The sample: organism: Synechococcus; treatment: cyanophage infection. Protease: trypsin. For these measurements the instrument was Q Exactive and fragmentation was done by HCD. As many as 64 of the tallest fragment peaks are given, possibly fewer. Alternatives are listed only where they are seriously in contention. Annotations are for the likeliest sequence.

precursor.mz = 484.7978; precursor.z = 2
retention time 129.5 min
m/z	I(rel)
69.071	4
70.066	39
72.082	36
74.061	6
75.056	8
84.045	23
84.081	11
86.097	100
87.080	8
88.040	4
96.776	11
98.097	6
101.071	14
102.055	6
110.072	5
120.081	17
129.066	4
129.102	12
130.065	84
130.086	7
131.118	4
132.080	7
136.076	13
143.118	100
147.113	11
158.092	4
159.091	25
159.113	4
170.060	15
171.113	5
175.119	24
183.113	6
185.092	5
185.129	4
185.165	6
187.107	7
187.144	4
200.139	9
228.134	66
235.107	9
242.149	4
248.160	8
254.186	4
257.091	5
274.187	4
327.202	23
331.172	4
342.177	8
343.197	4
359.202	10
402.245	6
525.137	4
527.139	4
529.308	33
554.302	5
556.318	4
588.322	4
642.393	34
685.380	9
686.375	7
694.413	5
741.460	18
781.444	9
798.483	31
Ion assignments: {"175.119": "y1+", "359.202": "y3+", "529.308": "y5+", "642.393": "y6+", "741.460": "y7+", "798.483": "y8+", "171.113": "b1+", "228.134": "b2+", "327.202": "b3+", "158.092": "y1-NH3+", "342.177": "y3-NH3+", "143.118": "a1+", "200.139": "a2+", "185.092": "int PS", "70.066": "imm. P", "72.082": "imm. V", "86.097": "imm. L/I"}
What it could be: {"[+57.0215]-IGVIGLPSR": "85%"}
Formula: C43H77N13O12
Calculated monoisotopic mass: 967.5815 Da
Intensity explained: 56%
Bond coverage: 6 of 8
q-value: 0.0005
Measured neutral mass: 967.581 Da